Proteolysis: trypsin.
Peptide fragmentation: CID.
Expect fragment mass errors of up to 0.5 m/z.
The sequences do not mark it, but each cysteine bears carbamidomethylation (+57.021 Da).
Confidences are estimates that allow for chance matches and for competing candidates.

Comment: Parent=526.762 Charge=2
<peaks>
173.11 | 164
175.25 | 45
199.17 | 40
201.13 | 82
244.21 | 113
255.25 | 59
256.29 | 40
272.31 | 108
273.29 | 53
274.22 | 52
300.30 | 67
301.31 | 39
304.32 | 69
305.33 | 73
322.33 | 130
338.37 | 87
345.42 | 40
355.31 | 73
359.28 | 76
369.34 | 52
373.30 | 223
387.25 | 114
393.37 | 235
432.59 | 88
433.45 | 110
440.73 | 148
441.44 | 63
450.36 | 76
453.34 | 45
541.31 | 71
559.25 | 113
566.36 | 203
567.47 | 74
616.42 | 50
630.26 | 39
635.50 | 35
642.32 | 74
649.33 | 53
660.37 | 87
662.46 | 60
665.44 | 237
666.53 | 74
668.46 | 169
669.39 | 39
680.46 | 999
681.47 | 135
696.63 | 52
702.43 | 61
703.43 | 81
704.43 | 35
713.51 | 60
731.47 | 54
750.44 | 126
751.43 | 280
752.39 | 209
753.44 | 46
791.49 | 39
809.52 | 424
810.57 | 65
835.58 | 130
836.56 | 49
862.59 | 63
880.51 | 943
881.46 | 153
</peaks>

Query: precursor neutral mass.
The calculation (m/z − 1.00728) × 2 returns 1051.509 Da.

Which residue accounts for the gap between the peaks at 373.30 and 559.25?
Taking the difference yields 185.95, in agreement with tryptophan (W), residue mass 186.08.

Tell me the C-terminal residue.
Arginine (R)

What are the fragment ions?
175.25 -> y1 +R, 322.33 -> y2 +F, 393.37 -> y3 +A, 680.46 -> y5 +WT, 809.52 -> y6 +E, 880.51 -> y7 +A, 440.73 -> y7++, 173.11 -> b2 +TA, 244.21 -> b3 +A, 373.30 -> b4 +E, 559.25 -> b5 +W, 660.37 -> b6 +T, 731.47 -> b7 +A, 304.32 -> y2-H2O, 305.33 -> y2-NH3, 662.46 -> y5-H2O, 791.49 -> y6-H2O, 862.59 -> y7-H2O, 355.31 -> b4-H2O, 541.31 -> b5-H2O, 642.32 -> b6-H2O, 713.51 -> b7-H2O, 703.43 -> a7, 681.47 -> y5 isotope, 810.57 -> y6 isotope, 881.46 -> y7 isotope

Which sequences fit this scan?
TAAEWTAFR (confidence 0.99)

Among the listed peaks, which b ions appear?
b2, b3, b4, b5, b6 and b7.

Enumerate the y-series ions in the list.
y1, y2, y3, y5, y6 and y7.